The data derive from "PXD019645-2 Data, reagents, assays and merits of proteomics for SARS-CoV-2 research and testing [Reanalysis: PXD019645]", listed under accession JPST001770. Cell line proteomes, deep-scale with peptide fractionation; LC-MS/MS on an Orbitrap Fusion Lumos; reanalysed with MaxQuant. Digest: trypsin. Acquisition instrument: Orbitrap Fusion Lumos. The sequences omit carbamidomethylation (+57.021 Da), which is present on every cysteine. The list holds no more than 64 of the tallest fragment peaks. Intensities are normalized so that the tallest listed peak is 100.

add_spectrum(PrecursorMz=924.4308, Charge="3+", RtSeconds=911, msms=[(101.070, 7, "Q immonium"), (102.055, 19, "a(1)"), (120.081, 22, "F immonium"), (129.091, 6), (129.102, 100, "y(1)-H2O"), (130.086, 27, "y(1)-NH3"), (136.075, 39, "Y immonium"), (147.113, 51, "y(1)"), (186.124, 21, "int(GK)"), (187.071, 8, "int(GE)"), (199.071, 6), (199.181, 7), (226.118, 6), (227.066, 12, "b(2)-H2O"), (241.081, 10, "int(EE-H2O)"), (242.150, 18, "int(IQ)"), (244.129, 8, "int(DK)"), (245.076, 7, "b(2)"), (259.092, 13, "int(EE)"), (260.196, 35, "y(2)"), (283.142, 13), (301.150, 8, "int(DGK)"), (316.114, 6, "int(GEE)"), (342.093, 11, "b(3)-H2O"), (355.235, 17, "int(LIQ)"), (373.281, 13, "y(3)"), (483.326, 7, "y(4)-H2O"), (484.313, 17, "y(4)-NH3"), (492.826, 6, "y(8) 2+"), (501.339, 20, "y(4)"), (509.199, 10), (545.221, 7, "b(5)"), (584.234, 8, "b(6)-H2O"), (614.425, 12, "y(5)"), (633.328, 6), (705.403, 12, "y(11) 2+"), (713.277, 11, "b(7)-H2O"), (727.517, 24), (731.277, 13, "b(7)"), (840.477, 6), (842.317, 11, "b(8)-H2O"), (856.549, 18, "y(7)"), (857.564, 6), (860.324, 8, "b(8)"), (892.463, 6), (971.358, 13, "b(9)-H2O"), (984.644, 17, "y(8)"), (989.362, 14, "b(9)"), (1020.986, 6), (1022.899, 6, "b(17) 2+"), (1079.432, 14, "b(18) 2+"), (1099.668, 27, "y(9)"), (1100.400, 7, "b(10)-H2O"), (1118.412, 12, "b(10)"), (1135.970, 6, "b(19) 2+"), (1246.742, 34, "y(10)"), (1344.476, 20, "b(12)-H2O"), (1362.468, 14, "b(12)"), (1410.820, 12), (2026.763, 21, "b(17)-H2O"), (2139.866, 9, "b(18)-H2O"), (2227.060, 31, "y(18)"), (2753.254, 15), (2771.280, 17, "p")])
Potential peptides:
#1 EDDGKGEEEEEDYFDKELIQLIK: secure, 99%
Theoretical neutral mass: 2770.2709 Da; Mass error: -0.1 ppm; Bonds covered: 17 of 22; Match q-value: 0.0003; Measured neutral mass: 2770.271 Da